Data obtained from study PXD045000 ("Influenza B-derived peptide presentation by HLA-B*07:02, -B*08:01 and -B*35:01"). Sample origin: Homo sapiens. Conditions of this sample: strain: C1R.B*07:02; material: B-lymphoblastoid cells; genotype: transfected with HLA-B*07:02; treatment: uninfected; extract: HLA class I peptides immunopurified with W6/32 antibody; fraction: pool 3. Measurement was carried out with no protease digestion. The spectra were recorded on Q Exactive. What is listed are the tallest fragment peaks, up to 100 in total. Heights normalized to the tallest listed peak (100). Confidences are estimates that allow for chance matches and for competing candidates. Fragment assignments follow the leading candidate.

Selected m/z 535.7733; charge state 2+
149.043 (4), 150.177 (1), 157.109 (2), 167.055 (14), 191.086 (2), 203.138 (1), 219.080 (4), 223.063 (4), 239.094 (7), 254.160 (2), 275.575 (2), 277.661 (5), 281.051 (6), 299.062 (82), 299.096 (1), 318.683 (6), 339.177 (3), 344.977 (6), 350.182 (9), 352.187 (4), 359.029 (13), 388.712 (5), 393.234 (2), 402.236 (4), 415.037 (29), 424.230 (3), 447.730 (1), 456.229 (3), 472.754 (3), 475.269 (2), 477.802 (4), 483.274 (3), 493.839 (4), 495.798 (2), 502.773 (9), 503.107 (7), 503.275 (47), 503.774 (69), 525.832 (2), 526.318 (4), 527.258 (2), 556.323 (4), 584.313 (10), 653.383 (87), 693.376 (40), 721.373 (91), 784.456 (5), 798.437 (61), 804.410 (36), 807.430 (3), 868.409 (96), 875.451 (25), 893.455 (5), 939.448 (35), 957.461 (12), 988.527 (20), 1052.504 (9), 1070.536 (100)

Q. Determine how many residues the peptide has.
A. It contains 9 residues.

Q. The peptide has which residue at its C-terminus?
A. Residue: leucine or isoleucine (L/I).

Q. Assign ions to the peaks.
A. 203.138 (y2); 254.160 (b2); 352.187 (b6-H2O(2+)); 483.274 (b4); 503.774 (parent-CH4SO(2+)); 527.258 (parent-NH3(2+)); 556.323 (a5); 584.313 (b5); 693.376 (a6); 721.373 (b6); 804.410 (b7-CH4SO); 868.409 (b7); 875.451 (b8-CH4SO); 939.448 (b8); 1070.536 (parent)

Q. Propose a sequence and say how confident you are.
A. RPTQTHM(ox)AL (prob. 99%)

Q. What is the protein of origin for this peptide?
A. NAD-dependent protein deacylase sirtuin-6 (SIRT6, Q8N6T7), residues 90 to 98.